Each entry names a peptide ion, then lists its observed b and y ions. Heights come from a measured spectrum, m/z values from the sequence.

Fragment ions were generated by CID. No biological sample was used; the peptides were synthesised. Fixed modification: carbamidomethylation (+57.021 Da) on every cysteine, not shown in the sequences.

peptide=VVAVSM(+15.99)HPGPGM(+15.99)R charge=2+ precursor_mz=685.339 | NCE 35
199.144   2 (b2)
270.181   6 (b3)
315.655   2 (y6++)
322.154   1 (y2)
369.250   3 (b4)
384.185   1 (y7++)
419.218   1 (b8++)
456.282   3 (b5)
457.702   2 (y8++)
476.229   10 (y4)
496.255   1 (b10++)
501.218   8 (y9++)
524.766   1 (b11++)
533.250   6 (y5)
550.752   14 (y10++)
586.271   34 (y11++)
598.284   2 (b12++)
603.317   8 (b6)
630.303   100 (y6)
635.805   6 (y12++)
740.376   61 (b7)
767.362   16 (y7)
837.429   2 (b8)
894.450   10 (b9)
914.397   9 (y8)
991.503   1 (b10)
1001.429   21 (y9)
1048.524   1 (b11)
1100.498   3 (y10)
1171.535   5 (y11)
1195.560   4 (b12)

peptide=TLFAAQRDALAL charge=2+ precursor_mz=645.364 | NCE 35
203.139   7 (y2)
215.139   1 (b2)
316.223   3 (y3)
362.207   2 (b3)
387.260   1 (y4)
393.727   1 (y7++)
394.724   1 (b7++)
429.246   1 (y8++)
433.245   2 (b4)
452.238   1 (b8++)
464.764   1 (y9++)
487.756   11 (b9++)
502.287   1 (y5)
504.282   2 (b5)
538.298   14 (y10++)
544.298   51 (b10++)
579.817   100 (b11++)
594.840   1 (y11++)
632.340   2 (b6)
658.388   5 (y6)
786.447   6 (y7)
788.441   4 (b7)
857.484   6 (y8)
903.468   2 (b8)
928.521   5 (y9)
974.505   19 (b9)
1075.589   6 (y10)
1087.589   38 (b10)
1158.627   4 (b11)
1188.674   1 (y11)

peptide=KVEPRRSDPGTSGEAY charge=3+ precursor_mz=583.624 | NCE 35
179.110   1 (b3++)
182.081   6 (y1)
228.171   1 (b2)
253.118   4 (y2)
305.687   1 (b5++)
357.213   1 (b3)
382.161   1 (y3)
427.254   1 (b7++)
439.182   1 (y4)
454.266   1 (b4)
484.767   53 (b8++)
526.214   1 (y5)
533.294   1 (b9++)
610.367   1 (b5)
612.328   1 (b11++)
627.262   1 (y6)
648.302   1 (y12++)
655.844   1 (b12++)
684.284   2 (y7)
684.355   2 (b13++)
696.829   8 (y13++)
748.876   25 (b14++)
761.350   4 (y14++)
766.468   1 (b6)
781.336   19 (y8)
784.395   100 (b15++)
810.884   12 (y15++)
853.500   1 (b7)
896.363   1 (y9)
968.527   4 (b8)
983.395   1 (y10)

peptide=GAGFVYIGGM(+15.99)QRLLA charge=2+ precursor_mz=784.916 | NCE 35
316.223   1 (y3)
333.156   3 (b4)
431.234   1 (y8++)
432.224   8 (b5)
472.324   4 (y4)
569.308   2 (y10++)
595.287   10 (b6)
600.383   5 (y5)
618.842   5 (y11++)
627.308   23 (b12++)
683.850   82 (b13++)
692.376   3 (y12++)
708.372   24 (b7)
720.887   3 (y13++)
740.392   100 (b14++)
747.418   7 (y6)
756.406   3 (y14++)
765.393   7 (b8)
804.440   13 (y7)
822.414   3 (b9)
861.461   51 (y8)
969.450   3 (b10)
974.545   21 (y9)
1097.508   4 (b11)
1137.609   27 (y10)
1236.677   6 (y11)
1253.609   4 (b12)
1366.694   3 (b13)
1383.745   1 (y12)
1440.767   1 (y13)
1479.778   1 (b14)

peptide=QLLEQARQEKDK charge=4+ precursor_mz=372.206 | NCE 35
131.574   1 (y2++)
147.113   6 (y1)
216.450   1 (y5+++)
242.150   2 (b2)
260.142   1 (y4++)
262.140   4 (y2)
268.484   1 (y6+++)
292.163   3 (y7+++)
334.849   23 (y8+++)
355.234   5 (b3)
377.863   19 (y9+++)
390.235   2 (y3)
402.222   8 (y6++)
415.558   100 (y10+++)
420.240   4 (b7++)
437.741   35 (y7++)
447.237   64 (b11+++)
453.253   4 (y11+++)
484.270   21 (b8++)
484.277   21 (b4)
501.770   14 (y8++)
519.277   3 (y4)
548.791   4 (b9++)
566.291   7 (y9++)
612.335   1 (b5)
622.833   1 (y10++)
647.336   1 (y5)
670.352   1 (b11++)
679.375   1 (y11++)
683.372   1 (b6)
803.437   1 (y6)
839.473   1 (b7)
874.474   1 (y7)
967.532   1 (b8)

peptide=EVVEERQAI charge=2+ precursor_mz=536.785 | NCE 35
203.139   16 (y2)
229.118   42 (b2)
244.153   1 (y4++)
328.187   11 (b3)
331.198   7 (y3)
371.690   3 (b6++)
373.196   15 (y6++)
422.730   64 (y7++)
435.719   14 (b7++)
457.229   34 (b4)
471.238   100 (b8++)
487.299   56 (y4)
586.272   7 (b5)
616.341   66 (y5)
742.373   8 (b6)
745.384   96 (y6)
844.452   68 (y7)
870.432   16 (b7)
941.469   19 (b8)
943.521   1 (y8)